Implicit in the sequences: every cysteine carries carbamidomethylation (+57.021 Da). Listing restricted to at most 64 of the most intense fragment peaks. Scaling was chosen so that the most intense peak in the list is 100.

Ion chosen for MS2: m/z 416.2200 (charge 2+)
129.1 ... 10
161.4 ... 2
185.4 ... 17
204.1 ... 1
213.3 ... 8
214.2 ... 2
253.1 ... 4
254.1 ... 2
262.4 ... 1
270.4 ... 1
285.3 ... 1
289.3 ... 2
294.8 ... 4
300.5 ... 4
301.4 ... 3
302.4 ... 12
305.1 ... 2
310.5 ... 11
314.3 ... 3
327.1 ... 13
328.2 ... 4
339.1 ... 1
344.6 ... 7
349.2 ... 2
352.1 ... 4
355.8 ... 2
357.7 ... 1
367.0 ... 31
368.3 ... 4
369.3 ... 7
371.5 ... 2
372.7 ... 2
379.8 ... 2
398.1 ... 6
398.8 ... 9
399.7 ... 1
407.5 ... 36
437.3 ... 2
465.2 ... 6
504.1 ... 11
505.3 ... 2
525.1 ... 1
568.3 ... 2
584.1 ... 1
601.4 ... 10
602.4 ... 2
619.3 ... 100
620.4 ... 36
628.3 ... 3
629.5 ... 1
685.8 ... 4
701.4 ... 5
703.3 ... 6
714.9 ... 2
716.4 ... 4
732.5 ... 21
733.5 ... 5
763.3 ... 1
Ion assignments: 504.1 = y4+, 619.3 = y5+, 310.5 = y5++, 732.5 = y6+, 213.3 = b2+, 465.2 = b4+, 628.3 = b5+, 129.1 = y1-H2O+, 349.2 = y3-H2O+, 601.4 = y5-H2O+, 185.4 = a2+, 367.0 = y3+ or y6++, 407.5 = prec-H2O++, 505.3 = y4+ M+1, 602.4 = y5-H2O+ M+1, 620.4 = y5+ M+1, 733.5 = y6+ M+1
Interpretation: VLDHYGK
Confidence in the match: secure, 98%
Close rivals: n/a
Modifications: none
Mass error: -3.9 ppm
Explained intensity: 69%
Cleavages seen: 5 of 6
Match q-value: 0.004
Precursor neutral mass: 830.425 Da

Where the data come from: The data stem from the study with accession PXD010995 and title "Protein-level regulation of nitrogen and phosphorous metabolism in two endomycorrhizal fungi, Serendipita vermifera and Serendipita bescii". The biological source of the sample is Serendipita vermifera MAFF 305830. Fungal material lysed in SDS buffer, proteins TCA-precipitated, denatured, reduced and trypsin-digested; peptides analysed by two-dimensional LC-MS/MS on an LTQ Orbitrap. Recorded for this sample: method: 2D LC-MS/MS, LTQ Orbitrap. The digestion used trypsin. Fragments were measured at unit resolution, so match them within 0.5 m/z.